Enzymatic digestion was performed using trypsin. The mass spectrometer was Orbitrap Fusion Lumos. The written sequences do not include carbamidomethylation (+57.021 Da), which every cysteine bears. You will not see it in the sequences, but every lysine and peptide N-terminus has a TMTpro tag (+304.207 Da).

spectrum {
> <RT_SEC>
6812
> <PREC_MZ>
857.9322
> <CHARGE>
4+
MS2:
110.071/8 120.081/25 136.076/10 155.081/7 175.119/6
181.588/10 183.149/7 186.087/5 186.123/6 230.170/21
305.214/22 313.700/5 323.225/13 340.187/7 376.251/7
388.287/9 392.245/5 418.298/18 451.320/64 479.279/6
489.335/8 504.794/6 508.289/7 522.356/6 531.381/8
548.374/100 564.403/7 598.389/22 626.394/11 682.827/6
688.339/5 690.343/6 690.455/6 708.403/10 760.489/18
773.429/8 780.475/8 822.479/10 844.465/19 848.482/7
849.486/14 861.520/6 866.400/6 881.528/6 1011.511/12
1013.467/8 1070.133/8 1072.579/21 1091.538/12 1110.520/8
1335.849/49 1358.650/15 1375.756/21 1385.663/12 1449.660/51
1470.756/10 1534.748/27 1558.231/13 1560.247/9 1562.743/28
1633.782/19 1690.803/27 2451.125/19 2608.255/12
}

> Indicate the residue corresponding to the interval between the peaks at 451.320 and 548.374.
Peak-to-peak difference 97.054; matches proline (P), residue mass 97.053.

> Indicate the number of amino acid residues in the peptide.
It contains 25 residues.

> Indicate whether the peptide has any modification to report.
Yes. Modification list: oxidation on M4.

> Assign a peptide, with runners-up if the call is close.
AIHM[Oxidation]ALDCCGIAGPLEQFISDTCPK, probability 0.99

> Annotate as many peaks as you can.
ion	m/z
immonium H	110.071
immonium F	120.081
internal-GP	155.081
whole tag	305.214
b3^2+	313.700
internal-PLE	340.187
b1	376.251
y1	451.320
b6^2+	479.279
b2	489.335
y2	548.374
b3	626.394
y3	708.403
b4	773.429
b5	844.465
y6	1011.511
b7	1072.579
b10-CH4SO	1385.663
b10	1449.660
a11	1534.748
b11	1562.743
b12	1633.782
b13	1690.803

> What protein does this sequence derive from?
CD9 antigen (Cd9, P40240), residues 143 to 167.

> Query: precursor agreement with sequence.
The calculated m/z equals 857.9296; accordingly, the error equals +3.0 ppm.

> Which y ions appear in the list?
y1, y2, y3 and y6.